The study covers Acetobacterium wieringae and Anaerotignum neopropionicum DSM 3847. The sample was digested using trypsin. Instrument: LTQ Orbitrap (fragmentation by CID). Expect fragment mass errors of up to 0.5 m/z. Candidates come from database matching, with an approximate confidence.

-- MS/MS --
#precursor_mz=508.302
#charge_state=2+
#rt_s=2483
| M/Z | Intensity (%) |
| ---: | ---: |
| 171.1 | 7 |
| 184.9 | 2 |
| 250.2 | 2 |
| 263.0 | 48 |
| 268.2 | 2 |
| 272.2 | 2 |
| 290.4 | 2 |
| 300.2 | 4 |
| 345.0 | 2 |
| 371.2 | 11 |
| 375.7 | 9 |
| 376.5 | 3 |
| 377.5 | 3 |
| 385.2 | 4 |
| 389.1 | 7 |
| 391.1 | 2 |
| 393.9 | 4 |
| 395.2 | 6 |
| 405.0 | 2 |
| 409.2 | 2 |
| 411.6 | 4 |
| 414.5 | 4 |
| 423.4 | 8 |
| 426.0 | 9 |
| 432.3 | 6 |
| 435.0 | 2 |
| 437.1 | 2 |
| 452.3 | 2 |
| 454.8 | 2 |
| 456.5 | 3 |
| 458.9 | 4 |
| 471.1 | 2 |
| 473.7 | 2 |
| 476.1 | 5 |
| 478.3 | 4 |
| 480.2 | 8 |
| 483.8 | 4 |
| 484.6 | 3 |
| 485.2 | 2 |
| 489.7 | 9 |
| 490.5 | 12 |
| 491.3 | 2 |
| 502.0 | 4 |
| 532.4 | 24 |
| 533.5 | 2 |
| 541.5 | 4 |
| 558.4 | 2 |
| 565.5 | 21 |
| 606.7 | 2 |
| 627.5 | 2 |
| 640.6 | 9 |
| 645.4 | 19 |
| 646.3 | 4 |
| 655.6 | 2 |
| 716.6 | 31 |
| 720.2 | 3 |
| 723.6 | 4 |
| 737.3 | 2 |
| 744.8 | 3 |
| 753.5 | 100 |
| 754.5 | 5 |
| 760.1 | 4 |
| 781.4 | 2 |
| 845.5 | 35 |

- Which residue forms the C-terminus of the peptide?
  Phenylalanine, F.

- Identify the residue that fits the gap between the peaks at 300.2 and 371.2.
  That is a gap of 71.0, so it matches alanine (A) (residue mass 71.0).

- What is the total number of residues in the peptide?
  A total of 9 residues.

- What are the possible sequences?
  {"VAEAIRIPF": "very high"}

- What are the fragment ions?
  171.1: b2, 263.0: y2, 300.2: b3, 371.2: b4, 426.0: b8^2, 532.4: y4, 533.5: y4 13C, 640.6: b6, 645.4: y5, 646.3: y5 13C, 716.6: y6, 753.5: b7, 754.5: b7 13C, 845.5: y7

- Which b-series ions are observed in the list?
  b2, b3, b4, b6, b7 and b8.